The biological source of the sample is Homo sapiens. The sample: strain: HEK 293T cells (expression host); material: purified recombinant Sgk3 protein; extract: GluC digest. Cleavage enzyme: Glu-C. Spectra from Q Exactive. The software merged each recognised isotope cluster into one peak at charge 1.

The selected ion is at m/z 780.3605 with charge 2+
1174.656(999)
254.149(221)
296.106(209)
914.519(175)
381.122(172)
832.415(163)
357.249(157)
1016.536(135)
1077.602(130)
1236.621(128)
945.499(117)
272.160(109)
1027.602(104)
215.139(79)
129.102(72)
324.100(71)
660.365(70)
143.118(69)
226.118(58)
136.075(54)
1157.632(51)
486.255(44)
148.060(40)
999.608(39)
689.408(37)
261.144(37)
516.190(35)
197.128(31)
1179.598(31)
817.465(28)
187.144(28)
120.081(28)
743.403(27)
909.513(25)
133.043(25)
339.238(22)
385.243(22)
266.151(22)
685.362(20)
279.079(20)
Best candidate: C(+57.02)YGYALGDATRAIE 0.99
Modifications: carbamidomethylation on C1; Calculated mass: 1558.7086 Da; Explained intensity: 32%; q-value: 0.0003; From protein: Serine/threonine-protein phosphatase 5 (PPP5C, P53041); Location: 77-90
Labelled peaks: 133.043 = a1; 136.075 = Imm-Y; 148.060 = y1; 261.144 = y2; 296.106 = a2; 324.100 = b2; 381.122 = b3; 660.365 = y6; 832.415 = y8; 945.499 = y9; 1016.536 = y10; 1179.598 = y11; 1236.621 = y12